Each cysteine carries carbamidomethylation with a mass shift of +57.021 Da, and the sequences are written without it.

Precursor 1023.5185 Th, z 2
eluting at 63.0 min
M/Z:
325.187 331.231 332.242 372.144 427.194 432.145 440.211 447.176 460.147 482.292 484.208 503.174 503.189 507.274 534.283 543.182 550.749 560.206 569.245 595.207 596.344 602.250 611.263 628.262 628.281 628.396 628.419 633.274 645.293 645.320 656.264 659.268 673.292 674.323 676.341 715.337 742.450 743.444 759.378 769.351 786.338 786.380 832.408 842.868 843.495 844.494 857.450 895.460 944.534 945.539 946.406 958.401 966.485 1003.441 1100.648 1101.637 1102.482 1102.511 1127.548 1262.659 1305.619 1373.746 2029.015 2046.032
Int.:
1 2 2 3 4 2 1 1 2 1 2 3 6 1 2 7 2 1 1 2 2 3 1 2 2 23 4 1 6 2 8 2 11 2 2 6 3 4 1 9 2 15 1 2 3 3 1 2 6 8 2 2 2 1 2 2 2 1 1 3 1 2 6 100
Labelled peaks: no assignments
Suggested sequence: none found
Measured neutral mass: 2045.022 Da

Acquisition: Cleavage enzyme: trypsin.